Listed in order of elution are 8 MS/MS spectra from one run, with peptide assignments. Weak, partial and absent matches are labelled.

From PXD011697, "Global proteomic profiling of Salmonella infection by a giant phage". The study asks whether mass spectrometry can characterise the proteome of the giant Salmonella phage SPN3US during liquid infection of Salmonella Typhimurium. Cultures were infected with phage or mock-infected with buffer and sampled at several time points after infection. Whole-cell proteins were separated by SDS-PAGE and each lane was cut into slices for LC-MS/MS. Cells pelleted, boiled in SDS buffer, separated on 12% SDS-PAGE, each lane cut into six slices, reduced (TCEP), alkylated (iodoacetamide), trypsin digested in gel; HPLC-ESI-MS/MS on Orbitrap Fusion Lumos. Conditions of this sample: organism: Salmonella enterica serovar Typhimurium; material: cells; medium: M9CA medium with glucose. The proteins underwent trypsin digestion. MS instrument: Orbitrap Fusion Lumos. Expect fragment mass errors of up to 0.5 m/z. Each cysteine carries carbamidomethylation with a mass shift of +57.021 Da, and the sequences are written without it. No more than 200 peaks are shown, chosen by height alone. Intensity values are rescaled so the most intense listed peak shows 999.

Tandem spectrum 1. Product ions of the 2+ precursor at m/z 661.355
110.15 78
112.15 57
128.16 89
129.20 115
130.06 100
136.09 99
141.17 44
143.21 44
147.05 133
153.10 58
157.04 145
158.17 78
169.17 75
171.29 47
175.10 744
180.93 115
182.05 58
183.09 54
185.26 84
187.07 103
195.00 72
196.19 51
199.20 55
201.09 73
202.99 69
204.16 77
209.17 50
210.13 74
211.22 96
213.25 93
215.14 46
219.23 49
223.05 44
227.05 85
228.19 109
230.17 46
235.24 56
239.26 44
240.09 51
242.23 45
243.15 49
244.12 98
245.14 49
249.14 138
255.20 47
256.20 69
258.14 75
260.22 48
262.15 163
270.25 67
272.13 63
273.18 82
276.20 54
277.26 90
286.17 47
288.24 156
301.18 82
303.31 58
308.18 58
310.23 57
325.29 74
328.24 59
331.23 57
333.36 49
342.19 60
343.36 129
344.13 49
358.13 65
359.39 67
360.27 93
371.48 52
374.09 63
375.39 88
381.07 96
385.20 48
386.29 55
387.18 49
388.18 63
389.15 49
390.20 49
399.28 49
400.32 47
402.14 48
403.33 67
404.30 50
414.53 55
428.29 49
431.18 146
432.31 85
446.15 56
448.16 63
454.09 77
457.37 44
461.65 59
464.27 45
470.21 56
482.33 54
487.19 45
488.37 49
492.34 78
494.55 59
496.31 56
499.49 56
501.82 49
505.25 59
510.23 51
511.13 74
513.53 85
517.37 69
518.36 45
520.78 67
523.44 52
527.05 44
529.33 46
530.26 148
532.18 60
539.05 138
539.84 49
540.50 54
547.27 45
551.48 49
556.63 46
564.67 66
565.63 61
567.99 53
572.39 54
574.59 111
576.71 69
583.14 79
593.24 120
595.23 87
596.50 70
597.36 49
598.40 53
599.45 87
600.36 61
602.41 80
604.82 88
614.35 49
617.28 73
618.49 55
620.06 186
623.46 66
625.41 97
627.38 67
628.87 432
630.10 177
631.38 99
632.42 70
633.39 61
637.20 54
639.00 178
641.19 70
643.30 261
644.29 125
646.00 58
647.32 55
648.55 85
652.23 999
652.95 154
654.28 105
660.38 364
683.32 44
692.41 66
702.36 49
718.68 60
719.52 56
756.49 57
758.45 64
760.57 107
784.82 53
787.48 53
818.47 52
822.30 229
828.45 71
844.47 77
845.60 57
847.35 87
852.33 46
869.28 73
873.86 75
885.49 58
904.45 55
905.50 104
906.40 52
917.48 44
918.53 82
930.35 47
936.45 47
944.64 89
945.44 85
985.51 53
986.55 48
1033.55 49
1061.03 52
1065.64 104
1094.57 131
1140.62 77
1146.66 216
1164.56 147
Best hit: RVFAQTGLASDR at M+1
Chance of being right: 99%
Monoisotopic mass: 1319.6946 Da | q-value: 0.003
Marked peaks:
  129.20 a(1)
  157.04 y(1)-H2O
  175.10 y(1)
  228.19 a(2)
  256.20 b(2)
  273.18 y(2)-NH3
  360.27 y(7)++ or y(3)-NH3
  375.39 a(3)
  385.20 b(3)-H2O
  386.29 b(3)-NH3
  403.33 b(3)
  431.18 y(4)-NH3
  448.16 y(4)
  602.41 b(5)
  652.23 parent-H2O++
  760.57 b(7)
  847.35 y(8)
  918.53 y(9)
  944.64 b(9)
  1065.64 y(10)
  1146.66 b(11)
  1164.56 y(11)

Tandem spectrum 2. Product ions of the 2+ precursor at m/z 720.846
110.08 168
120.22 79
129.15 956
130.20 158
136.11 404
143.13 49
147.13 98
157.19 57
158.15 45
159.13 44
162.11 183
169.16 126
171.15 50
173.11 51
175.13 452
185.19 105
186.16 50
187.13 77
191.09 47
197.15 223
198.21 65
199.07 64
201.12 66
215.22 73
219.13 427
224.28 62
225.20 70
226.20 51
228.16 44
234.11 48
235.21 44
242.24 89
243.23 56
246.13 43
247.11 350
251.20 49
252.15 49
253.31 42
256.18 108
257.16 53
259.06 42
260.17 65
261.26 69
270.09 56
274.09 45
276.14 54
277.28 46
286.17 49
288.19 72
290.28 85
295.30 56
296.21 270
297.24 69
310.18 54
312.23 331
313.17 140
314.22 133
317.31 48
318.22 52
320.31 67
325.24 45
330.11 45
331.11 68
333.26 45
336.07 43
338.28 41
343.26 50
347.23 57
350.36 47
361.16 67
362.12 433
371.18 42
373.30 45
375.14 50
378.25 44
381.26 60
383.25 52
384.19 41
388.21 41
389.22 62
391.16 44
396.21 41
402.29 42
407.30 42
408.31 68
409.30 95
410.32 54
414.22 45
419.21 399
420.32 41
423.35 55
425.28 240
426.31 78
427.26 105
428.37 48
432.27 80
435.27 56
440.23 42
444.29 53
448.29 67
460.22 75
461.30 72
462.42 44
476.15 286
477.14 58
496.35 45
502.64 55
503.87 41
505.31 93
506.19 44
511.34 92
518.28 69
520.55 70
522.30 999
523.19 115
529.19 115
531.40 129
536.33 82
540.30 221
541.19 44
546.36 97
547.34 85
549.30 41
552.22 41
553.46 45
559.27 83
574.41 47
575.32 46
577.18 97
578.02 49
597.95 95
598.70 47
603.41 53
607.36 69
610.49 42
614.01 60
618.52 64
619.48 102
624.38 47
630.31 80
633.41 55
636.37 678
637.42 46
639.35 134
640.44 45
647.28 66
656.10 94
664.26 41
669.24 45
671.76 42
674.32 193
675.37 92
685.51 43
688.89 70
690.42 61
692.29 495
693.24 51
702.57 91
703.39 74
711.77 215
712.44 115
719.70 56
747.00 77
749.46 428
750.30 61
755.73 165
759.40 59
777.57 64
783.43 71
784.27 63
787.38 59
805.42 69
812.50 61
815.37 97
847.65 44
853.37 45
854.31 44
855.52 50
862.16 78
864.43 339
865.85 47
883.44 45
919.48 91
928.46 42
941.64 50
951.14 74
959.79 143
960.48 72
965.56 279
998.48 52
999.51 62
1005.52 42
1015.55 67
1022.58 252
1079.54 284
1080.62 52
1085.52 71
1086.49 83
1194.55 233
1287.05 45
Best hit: (+26.02)-YGDGGTDINPLHR
Chance of being right: 70%
Close rivals: something else (prob. 30%)
Marked peaks:
  110.08 H immonium
  136.11 Y immonium
  162.11 a(1)
  175.13 y(1)
  219.13 a(2)
  247.11 b(2)
  312.23 y(2)
  362.12 b(3)
  391.16 a(4)
  407.30 y(3)-H2O
  419.21 b(4)
  420.32 b(4) M+1
  425.28 y(3)
  426.31 y(3) M+1
  476.15 b(5)
  477.14 b(5) M+1
  505.31 y(4)-NH3
  522.30 y(4)
  523.19 y(4) M+1
  540.30 y(10)++
  559.27 b(6)-H2O
  577.18 b(6)
  578.02 b(6) M+1
  597.95 y(11)++
  636.37 y(5)
  637.42 y(5) M+1
  674.32 b(7)-H2O
  675.37 b(7)-H2O M+1
  692.29 b(7)
  693.24 b(7) M+1
  711.77 parent-H2O++
  749.46 y(6)
  750.30 y(6) M+1
  787.38 b(8)-H2O
  805.42 b(8)
  864.43 y(7)
  919.48 b(9)
  965.56 y(8)
  998.48 b(10)-H2O
  1005.52 y(9)-NH3
  1022.58 y(9)
  1079.54 y(10)
  1080.62 y(10) M+1
  1194.55 y(11)

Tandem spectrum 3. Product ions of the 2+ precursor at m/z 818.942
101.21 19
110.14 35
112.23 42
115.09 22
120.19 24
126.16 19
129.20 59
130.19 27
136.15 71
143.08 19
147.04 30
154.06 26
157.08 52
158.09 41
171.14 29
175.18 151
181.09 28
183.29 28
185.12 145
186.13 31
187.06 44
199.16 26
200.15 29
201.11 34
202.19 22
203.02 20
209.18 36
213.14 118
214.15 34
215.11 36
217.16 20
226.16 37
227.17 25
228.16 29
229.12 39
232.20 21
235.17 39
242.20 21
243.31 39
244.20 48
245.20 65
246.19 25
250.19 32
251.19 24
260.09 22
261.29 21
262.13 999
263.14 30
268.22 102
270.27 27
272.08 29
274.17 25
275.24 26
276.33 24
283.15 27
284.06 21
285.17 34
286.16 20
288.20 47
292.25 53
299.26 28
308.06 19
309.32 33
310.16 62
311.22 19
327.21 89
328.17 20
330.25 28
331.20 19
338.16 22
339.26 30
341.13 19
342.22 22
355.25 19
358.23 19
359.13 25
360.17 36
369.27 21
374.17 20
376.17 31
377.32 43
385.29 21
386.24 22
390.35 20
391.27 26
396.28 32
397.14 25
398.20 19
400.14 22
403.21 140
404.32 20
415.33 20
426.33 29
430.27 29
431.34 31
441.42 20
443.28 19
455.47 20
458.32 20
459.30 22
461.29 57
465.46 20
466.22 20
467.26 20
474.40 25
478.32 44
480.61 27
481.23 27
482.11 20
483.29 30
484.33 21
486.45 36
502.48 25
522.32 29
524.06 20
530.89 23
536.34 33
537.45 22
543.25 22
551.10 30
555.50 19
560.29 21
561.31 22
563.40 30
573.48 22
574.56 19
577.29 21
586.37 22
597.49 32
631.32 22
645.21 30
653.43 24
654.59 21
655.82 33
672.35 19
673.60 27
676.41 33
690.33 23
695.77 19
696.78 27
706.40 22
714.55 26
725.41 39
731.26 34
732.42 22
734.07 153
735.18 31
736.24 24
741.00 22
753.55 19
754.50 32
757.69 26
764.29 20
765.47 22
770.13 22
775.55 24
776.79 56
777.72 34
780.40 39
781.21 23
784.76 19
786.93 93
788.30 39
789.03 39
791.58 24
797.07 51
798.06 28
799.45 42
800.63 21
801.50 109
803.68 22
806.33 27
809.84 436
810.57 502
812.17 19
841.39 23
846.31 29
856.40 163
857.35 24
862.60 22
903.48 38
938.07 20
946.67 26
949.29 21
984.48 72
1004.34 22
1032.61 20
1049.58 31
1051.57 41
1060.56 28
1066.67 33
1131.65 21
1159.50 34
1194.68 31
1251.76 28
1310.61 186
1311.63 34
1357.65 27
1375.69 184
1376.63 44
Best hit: (+42.01)-KRPFYQVVVTDSR
Chance of being right: 75%
Close rivals: K(+42.01)RPFYQVVVTDSR (prob. 5%); something else (prob. 20%)
Positional isomers that this scan does not fully resolve.
Marked peaks (first sequence):
  143.08 a(1)
  157.08 y(1)-H2O
  171.14 b(1)
  175.18 y(1)
  262.13 y(2)
  310.16 b(2)-NH3
  327.21 b(2)
  359.13 y(3)-H2O
  396.28 a(3)
  577.29 y(5)
  676.41 y(6)
  706.40 a(5)
  734.07 y(12)++
  809.84 parent-H2O++
  903.48 y(8)
  1060.56 b(8)
  1310.61 y(11)
  1311.63 y(11) M+1
  1357.65 b(11)-H2O
  1375.69 b(11)
  1376.63 b(11) M+1

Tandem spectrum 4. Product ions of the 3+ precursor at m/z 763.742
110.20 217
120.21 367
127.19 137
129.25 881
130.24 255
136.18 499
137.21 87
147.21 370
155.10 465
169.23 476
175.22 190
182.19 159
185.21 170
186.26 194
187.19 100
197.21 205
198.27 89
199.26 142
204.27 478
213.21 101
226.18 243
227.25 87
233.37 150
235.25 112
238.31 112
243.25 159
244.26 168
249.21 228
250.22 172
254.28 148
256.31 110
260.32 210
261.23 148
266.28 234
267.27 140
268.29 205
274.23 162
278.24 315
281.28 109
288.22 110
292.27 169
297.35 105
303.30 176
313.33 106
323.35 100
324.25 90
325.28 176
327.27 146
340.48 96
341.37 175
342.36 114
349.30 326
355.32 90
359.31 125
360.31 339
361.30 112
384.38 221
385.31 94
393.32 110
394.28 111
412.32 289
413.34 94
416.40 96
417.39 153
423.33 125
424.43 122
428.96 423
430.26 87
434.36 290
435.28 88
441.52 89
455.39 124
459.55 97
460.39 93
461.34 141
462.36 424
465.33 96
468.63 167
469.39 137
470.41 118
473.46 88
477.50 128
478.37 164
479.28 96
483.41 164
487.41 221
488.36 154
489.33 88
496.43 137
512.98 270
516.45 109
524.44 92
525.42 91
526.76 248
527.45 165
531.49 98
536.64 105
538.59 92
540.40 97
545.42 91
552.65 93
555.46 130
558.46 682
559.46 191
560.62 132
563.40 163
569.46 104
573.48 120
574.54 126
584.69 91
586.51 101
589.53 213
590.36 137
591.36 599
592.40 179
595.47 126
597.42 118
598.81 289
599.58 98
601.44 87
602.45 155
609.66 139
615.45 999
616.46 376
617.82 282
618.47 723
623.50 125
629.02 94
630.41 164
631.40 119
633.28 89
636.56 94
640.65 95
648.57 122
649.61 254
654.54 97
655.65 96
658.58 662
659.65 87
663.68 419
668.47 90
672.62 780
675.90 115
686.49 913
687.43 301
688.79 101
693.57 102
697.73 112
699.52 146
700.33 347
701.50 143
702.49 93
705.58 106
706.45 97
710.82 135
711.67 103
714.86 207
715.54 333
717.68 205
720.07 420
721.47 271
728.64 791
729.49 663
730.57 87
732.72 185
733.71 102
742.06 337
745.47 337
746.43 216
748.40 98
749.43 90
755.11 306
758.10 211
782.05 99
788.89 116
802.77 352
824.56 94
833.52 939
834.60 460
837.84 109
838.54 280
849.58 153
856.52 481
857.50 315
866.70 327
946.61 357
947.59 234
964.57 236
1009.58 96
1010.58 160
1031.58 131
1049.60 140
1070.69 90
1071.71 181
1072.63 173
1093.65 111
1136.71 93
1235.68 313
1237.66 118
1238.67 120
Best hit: (+26.02)-AGLGHEHKPVGSFLFAGPTGVGK
Chance of being right: 90%
Monoisotopic mass: 2288.2066 Da | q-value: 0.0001
Marked peaks:
  110.20 H immonium
  120.21 F immonium
  127.19 a(2)
  147.21 y(1)
  155.10 b(2)
  186.26 y(2)-H2O
  204.27 y(2)
  268.29 b(3)
  303.30 y(3)
  325.28 b(4)
  360.31 y(4)
  361.30 y(4) M+1
  428.96 b(8)++
  461.34 y(5)
  462.36 b(5)
  555.46 b(11)++
  558.46 y(6)
  559.46 y(6) M+1
  591.36 b(6)
  592.40 b(6) M+1
  615.45 y(7)
  616.46 y(7) M+1
  672.62 b(13)++
  686.49 y(8)
  687.43 y(8) M+1
  717.68 y(15)++
  802.77 b(15)++
  833.52 y(9)
  834.60 y(9) M+1
  856.52 b(8)
  857.50 b(8) M+1
  866.70 b(17)++
  946.61 y(10)
  947.59 y(10) M+1
  1093.65 y(11)
  1237.66 y(13)

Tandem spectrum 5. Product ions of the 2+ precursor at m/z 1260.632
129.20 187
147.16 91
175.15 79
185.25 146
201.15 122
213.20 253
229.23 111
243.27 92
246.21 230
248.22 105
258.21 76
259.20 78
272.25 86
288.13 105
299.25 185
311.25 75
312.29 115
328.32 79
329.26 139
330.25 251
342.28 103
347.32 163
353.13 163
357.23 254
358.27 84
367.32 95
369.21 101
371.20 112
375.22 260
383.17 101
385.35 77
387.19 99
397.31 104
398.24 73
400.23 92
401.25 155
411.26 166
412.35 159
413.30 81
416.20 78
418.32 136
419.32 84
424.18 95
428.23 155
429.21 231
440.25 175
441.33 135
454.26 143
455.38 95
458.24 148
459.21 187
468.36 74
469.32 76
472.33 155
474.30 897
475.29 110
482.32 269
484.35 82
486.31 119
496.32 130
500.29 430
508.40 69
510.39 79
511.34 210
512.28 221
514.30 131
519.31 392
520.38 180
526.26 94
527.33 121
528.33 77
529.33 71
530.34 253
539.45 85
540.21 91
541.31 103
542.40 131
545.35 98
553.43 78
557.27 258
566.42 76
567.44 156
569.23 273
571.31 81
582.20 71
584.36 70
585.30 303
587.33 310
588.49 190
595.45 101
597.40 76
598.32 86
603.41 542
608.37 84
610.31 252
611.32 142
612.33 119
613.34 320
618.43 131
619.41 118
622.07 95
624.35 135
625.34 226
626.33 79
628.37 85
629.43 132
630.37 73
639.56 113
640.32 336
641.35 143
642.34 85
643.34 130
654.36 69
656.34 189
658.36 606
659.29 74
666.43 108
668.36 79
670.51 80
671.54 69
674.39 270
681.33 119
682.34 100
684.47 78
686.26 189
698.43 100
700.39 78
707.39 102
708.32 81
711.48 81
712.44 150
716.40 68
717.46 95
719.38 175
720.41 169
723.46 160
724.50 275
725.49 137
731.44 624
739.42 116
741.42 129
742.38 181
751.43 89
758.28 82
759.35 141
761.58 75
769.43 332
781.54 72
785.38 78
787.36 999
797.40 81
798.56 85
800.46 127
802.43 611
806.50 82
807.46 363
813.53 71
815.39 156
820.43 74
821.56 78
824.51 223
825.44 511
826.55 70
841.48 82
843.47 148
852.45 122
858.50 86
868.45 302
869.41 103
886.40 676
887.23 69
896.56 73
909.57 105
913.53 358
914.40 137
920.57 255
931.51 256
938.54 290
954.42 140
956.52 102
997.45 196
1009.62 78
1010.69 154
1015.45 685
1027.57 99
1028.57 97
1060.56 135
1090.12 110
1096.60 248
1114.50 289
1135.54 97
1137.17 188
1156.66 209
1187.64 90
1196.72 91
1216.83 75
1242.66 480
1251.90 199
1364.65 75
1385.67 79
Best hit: VLESAIANAEHNDGADID(-18.01)DLKVTK
Chance of being right: 20%
Close rivals: VLESAIANAEHNDGADIDD(-18.01)LKVTK (prob. 10%); VLESAIANAEHNDGAD(-18.01)IDDLKVTK (prob. 5%); something else (prob. 65%)
Positional isomers that this scan does not fully resolve.
Marked peaks (first sequence):
  147.16 y(1)
  185.25 a(2)
  213.20 b(2)
  248.22 y(2)
  342.28 b(3)
  347.32 y(3)
  401.25 a(4)
  411.26 b(4)-H2O
  429.21 b(4)
  472.33 a(5)
  482.32 b(5)-H2O
  500.29 b(5)
  585.30 a(6)
  613.34 b(6)
  656.34 a(7)
  666.43 b(7)-H2O
  684.47 b(7)
  781.54 b(8)-NH3
  798.56 b(8)
  800.46 y(7)
  841.48 a(9)
  852.45 b(9)-NH3
  896.56 y(8)-NH3
  913.53 y(8)
  914.40 y(8) M+1
  1135.54 b(11)
  1156.66 y(11)
  1251.90 parent-H2O++
  1364.65 b(13)
  1385.67 y(13)

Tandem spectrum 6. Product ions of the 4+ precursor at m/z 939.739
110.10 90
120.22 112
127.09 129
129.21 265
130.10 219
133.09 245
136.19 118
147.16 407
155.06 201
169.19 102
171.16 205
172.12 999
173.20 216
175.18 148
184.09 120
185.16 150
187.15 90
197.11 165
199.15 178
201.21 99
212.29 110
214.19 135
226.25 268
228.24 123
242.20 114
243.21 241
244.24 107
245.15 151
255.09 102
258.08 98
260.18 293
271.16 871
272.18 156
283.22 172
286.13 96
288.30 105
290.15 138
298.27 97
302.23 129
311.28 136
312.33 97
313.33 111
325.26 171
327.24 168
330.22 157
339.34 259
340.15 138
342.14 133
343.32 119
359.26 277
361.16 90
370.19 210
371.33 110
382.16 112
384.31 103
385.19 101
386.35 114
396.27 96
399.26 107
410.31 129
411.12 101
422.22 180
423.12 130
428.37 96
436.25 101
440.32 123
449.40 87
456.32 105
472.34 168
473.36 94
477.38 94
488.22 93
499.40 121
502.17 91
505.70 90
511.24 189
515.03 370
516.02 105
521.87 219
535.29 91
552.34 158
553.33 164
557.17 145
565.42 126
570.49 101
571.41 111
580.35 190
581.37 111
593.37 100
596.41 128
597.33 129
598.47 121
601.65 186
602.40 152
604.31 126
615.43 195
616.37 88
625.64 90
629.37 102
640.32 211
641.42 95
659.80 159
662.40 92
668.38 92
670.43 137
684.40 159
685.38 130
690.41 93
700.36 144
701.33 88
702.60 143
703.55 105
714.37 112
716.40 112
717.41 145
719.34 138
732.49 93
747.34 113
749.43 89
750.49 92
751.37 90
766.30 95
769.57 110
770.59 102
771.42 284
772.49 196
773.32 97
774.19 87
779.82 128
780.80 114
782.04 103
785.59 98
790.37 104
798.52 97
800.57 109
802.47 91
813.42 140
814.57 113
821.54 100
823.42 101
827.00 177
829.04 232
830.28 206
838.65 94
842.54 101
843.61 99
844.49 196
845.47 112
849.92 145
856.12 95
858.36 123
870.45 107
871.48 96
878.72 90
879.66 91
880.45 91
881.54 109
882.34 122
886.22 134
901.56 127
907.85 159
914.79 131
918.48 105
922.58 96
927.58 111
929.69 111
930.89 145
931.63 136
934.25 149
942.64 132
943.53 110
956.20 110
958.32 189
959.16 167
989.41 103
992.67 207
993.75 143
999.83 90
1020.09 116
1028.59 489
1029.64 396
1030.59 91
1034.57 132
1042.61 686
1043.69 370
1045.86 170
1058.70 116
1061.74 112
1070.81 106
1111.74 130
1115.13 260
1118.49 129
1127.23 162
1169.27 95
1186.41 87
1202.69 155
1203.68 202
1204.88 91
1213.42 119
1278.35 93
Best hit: GNVINLSLGFSHPVDHQLPAGITAECPTQTEIVLK
Chance of being right: 90%
Monoisotopic mass: 3754.9352 Da
Marked peaks:
  110.10 H immonium
  147.16 y(1)
  172.12 b(2)
  260.18 y(2)
  271.16 b(3)
  359.26 y(3)
  384.31 b(4)
  472.34 y(4)
  515.03 y(9)++
  593.37 b(6)-H2O
  931.63 y(8)
  1028.59 y(9)
  1029.64 y(9) M+1

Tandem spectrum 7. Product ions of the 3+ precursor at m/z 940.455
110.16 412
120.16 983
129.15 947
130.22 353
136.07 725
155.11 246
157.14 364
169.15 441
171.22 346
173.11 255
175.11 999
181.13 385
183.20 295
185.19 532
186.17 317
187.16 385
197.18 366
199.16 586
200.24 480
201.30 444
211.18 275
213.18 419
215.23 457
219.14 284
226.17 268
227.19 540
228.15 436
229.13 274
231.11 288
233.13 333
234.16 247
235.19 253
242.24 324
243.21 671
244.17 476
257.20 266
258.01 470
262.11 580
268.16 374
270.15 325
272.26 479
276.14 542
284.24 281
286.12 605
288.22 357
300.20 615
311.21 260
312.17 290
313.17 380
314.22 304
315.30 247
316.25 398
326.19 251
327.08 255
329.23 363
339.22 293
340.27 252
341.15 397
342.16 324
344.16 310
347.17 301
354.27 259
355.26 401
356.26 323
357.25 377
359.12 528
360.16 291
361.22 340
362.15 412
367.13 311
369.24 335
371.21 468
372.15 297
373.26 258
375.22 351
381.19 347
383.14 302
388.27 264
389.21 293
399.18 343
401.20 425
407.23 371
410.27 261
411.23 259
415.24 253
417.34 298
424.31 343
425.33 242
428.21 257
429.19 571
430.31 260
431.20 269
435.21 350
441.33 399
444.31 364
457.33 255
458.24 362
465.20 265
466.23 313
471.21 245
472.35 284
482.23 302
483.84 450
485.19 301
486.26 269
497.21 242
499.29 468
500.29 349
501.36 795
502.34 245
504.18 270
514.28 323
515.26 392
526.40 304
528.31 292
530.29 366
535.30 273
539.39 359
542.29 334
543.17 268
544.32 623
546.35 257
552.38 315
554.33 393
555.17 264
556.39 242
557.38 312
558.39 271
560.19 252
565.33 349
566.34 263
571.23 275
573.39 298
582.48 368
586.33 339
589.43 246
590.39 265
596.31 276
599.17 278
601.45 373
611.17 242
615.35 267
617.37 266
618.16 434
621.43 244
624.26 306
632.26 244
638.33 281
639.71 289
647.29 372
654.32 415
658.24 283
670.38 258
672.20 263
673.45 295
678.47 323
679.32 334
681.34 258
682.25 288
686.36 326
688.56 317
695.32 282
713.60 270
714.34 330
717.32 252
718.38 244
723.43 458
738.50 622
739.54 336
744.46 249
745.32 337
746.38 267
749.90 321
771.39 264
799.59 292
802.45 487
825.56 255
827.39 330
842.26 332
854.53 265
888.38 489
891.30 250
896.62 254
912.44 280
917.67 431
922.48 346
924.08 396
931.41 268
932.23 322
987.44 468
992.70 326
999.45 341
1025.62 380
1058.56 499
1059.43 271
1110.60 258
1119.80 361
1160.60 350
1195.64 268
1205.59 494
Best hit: VGDSKVQVVMSDMAPN(+0.98)M(+15.99)SGTPAVDIPR at M+1
Chance of being right: 85%
Close rivals: something else (prob. 15%)
Monoisotopic mass: 2817.3347 Da
Marked peaks:
  129.15 a(2)
  157.14 b(2) or y(1)-H2O
  175.11 y(1)
  272.26 y(2)
  359.12 b(4)
  586.33 b(6)
  670.38 y(6)
  686.36 y(13)++
  714.34 b(7)
  888.38 y(17)++ or y(25)+++
  912.44 b(9)
  1110.60 b(22)++

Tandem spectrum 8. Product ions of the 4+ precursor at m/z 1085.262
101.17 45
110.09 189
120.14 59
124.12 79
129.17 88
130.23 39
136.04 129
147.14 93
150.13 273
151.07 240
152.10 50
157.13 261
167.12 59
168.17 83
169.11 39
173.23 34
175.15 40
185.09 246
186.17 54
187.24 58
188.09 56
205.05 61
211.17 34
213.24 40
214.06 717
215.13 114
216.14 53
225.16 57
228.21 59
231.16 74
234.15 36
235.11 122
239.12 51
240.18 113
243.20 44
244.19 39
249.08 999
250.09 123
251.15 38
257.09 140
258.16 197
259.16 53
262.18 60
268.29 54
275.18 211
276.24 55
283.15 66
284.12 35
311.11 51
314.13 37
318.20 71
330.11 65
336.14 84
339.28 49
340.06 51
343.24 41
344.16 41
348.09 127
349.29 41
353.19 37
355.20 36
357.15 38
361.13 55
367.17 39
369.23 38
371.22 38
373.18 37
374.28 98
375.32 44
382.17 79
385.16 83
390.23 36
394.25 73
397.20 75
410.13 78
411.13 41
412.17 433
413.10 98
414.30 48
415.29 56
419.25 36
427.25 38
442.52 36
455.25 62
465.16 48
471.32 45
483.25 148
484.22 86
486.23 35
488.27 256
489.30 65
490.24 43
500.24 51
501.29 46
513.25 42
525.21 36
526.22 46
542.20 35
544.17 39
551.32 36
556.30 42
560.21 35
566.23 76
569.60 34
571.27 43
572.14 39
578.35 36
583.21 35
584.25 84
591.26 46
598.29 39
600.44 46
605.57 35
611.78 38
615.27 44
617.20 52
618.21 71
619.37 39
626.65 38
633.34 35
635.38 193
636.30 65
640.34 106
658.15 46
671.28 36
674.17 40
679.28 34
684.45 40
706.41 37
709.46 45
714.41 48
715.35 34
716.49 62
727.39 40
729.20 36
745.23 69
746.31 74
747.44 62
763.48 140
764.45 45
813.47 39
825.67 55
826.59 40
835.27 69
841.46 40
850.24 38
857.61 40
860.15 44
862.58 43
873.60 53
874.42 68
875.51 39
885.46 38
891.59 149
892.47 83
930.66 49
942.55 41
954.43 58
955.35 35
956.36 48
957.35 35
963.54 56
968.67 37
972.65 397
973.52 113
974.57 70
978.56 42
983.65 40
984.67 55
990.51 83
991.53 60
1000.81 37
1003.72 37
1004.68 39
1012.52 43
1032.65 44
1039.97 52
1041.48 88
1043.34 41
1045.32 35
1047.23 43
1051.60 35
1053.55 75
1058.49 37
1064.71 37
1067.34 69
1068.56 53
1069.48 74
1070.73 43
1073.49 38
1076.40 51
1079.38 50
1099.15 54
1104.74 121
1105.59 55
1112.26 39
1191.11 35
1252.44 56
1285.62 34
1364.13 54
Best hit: TM(+15.99)YATLEEAIDAAREEFLADHPGLEQDEANVQQFNVQK at M+1
Chance of being right: 85%
Close rivals: something else (prob. 15%)
Monoisotopic mass: 4336.0230 Da | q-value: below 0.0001
Marked peaks:
  110.09 H immonium
  120.14 F immonium
  129.17 y(1)-H2O
  136.04 Y immonium
  147.14 y(1)
  249.08 b(2)
  257.09 y(2)-H2O
  258.16 y(2)-NH3
  275.18 y(2)
  374.28 y(3)
  412.17 b(3)
  413.10 b(3) M+1
  483.25 b(4)
  488.27 y(4)
  489.30 y(4) M+1
  584.25 b(5)
  635.38 y(5)
  636.30 y(5) M+1
  763.48 y(6)
  764.45 y(6) M+1
  891.59 y(7)
  892.47 y(7) M+1
  972.65 y(17)++ or y(8)-H2O
  990.51 y(8)
  991.53 y(8) M+1
  1041.48 y(18)++
  1104.74 y(9) or y(29)+++